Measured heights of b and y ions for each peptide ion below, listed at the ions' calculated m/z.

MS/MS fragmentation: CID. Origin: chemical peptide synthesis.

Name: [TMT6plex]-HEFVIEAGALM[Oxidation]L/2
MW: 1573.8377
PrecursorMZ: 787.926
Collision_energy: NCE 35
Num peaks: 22
279.137 9 y2
367.229 1 b1
392.221 7 y3
492.771 3 b6^2
496.272 2 b2
520.280 4 y5
528.290 4 b7^2
556.801 16 b8^2
591.317 9 y6
592.319 66 b9^2
643.340 4 b3
648.861 24 b10^2
720.360 7 y7
722.379 100 b11^2
742.409 8 b4
833.444 4 y8
855.493 14 b5
984.535 15 b6
1055.572 15 b7
1112.594 5 b8
1183.631 17 b9
1296.715 20 b10

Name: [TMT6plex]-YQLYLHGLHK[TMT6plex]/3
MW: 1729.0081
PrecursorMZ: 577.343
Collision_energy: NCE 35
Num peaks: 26
257.171 15 y2^2
313.713 3 y3^2
342.224 15 y4^2
376.276 42 y1
393.234 3 b1
410.753 32 y5^2
467.295 5 y6^2
513.335 75 y2
521.292 5 b2
524.295 40 b6^2
548.827 3 y7^2
552.806 100 b7^2
605.369 1 y8^2
609.348 36 b8^2
626.419 20 y3
634.376 12 b3
669.398 2 y9^2
677.877 16 b9^2
683.440 46 y4
797.440 28 b4
820.499 10 y5
910.524 51 b5
933.583 1 y6
1047.583 11 b6
1104.604 1 b7
1217.688 3 b8

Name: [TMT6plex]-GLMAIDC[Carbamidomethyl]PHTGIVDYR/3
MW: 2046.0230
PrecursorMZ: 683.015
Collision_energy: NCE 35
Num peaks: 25
338.182 39 y2
480.749 3 y8^2
529.275 2 y9^2
531.316 1 b3
602.353 3 b4
609.290 6 y10^2
612.807 3 b9^2
663.331 6 b10^2
665.362 1 y5
666.804 2 y11^2
691.842 2 b11^2
715.437 3 b5
722.383 4 y6
723.346 2 y12^2
748.384 5 b12^2
758.864 1 y13^2
797.918 3 b13^2
823.431 4 y7
824.385 2 y14^2
830.464 13 b6
855.431 100 b14^2
936.963 1 b15^2
960.490 1 y8
990.495 5 b7
1057.542 2 y9

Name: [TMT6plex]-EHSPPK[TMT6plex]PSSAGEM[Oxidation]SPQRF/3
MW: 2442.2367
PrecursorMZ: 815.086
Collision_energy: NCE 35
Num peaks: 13
359.213 20 b1
496.272 20 b2
567.837 30 b6^2
583.304 40 b3
738.914 30 b10^2
767.425 30 b11^2
781.366 10 y6
831.946 20 b12^2
930.977 100 y15^2
974.493 30 y16^2
1043.023 20 y17^2
1134.667 10 b6
1309.584 20 y12

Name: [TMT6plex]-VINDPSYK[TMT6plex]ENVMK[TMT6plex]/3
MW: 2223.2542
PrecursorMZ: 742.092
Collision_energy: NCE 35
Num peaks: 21
329.239 4 b1
376.276 6 y1
442.323 3 b2
507.316 4 y2
556.366 2 b3
603.868 1 y6^2
606.385 2 y3
671.393 68 b4
685.399 4 y7^2
720.428 18 y4
728.915 1 y8^2
752.924 2 b9^2
768.445 5 b5
777.442 100 y9^2
809.946 3 b10^2
834.955 2 y10^2
849.470 3 y5
859.480 4 b11^2
891.977 4 y11^2
925.000 4 b12^2
948.519 10 y12^2

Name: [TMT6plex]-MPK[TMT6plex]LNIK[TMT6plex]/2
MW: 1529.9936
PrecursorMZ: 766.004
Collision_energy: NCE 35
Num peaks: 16
361.211 19 b1
376.276 15 y1
458.263 2 b2
489.360 8 y2
521.828 6 b5^2
537.376 1 y5^2
578.370 8 b6^2
585.902 100 y6^2
603.403 8 y3
716.487 15 y4
815.521 4 b3
928.605 5 b4
1042.648 7 b5
1073.745 1 y5
1155.732 11 b6
1170.797 54 y6

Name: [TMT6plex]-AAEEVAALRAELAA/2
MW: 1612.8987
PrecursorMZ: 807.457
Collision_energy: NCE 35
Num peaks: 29
274.176 3 y3
301.207 17 b1
372.244 10 b2
403.219 1 y4
443.261 3 y9^2
474.256 2 y5
492.795 10 y10^2
501.287 21 b3
557.317 18 y11^2
570.832 16 b9^2
606.351 12 b10^2
621.838 3 y12^2
630.330 64 b4
657.357 25 y13^2
670.872 76 b11^2
727.414 69 b12^2
729.398 35 b5
743.441 59 y7
762.933 100 b13^2
800.435 9 b6
814.478 8 y8
871.472 27 b7
885.515 23 y9
984.556 36 b8
1113.626 25 y11
1140.657 8 b9
1211.695 2 b10
1242.669 15 y12
1313.706 17 y13

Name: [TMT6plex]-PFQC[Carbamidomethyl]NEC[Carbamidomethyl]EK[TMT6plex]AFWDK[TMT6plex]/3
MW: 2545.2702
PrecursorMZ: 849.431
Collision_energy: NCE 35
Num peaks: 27
376.276 35 y1
474.291 6 b2
491.303 7 y2
602.350 6 b3
626.876 17 y6^2
677.382 14 y3
691.398 3 y7^2
762.381 4 b4
771.413 14 y8^2
824.450 16 y4
826.402 23 b9^2
835.934 1 y9^2
861.921 18 b10^2
876.424 3 b5
892.956 5 y10^2
895.488 12 y5
935.455 24 b11^2
972.971 9 y11^2
1005.466 9 b6
1028.495 9 b12^2
1037.000 8 y12^2
1086.008 100 b13^2
1110.535 5 y13^2
1165.497 3 b7
1252.745 2 y6
1294.539 9 b8
1541.819 3 y8

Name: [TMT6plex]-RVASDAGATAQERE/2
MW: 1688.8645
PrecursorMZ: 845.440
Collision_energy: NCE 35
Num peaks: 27
304.162 4 y2
386.271 5 b1
433.204 1 y3
485.340 2 b2
529.793 1 b9^2
556.377 2 b3
629.341 4 b11^2
632.300 3 y5
643.409 2 b4
693.862 6 b12^2
733.348 3 y6
758.436 100 b5
771.913 30 b13^2
804.385 4 y7
829.473 3 b6
861.406 3 y8
886.494 2 b7
932.443 99 y9
957.531 3 b8
1047.470 2 y10
1058.579 2 b9
1129.616 2 b10
1134.502 2 y11
1205.539 5 y12
1257.675 3 b11
1304.608 8 y13
1386.718 7 b12

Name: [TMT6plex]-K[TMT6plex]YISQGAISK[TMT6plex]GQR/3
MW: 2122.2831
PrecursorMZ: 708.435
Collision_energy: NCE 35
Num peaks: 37
294.218 5 b1^2
359.232 3 y4^2
360.199 5 y3
375.749 13 b2^2
402.748 5 y5^2
432.291 18 b3^2
459.290 3 y6^2
475.807 11 b4^2
494.809 5 y7^2
523.319 5 y8^2
539.837 20 b5^2
568.347 18 b6^2
587.428 15 b1
603.866 39 b7^2
630.865 13 y10^2
660.408 15 b8^2
687.407 13 y11^2
717.457 3 y4
750.491 8 b2
768.938 21 y12^2
804.489 13 y5
863.576 10 b3
882.553 10 b10^2
911.064 8 b11^2
917.573 10 y6
950.608 5 b4
975.093 100 b12^2
988.610 5 y7
1045.632 15 y8
1078.666 3 b5
1135.688 2 b6
1173.690 3 y9
1206.725 3 b7
1260.722 30 y10
1319.809 5 b8
1373.806 3 y11
1536.870 5 y12

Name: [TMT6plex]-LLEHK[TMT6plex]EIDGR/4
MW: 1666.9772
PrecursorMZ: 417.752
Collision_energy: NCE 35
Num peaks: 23
175.119 1 y1
230.629 23 y4^2
232.140 38 y2
343.254 3 b1
347.167 19 y3
360.571 48 b5^3
361.724 74 b4^2
403.585 72 b6^3
404.889 2 y8^3
441.280 13 b7^3
442.584 2 y9^3
456.338 10 b2
460.251 11 y4
473.780 40 y6^2
479.622 100 b8^3
498.629 7 b9^3
540.352 5 b5^2
542.309 13 y7^2
585.381 37 b3
589.294 25 y5
604.874 4 b6^2
606.830 1 y8^2
663.372 1 y9^2

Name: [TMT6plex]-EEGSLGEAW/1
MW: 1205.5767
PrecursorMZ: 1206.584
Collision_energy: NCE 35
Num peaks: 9
359.213 3 b1
488.255 14 b2
545.277 7 b3
632.309 19 b4
745.393 24 b5
802.414 21 b6
848.378 1 y8
931.457 100 b7
1002.494 88 b8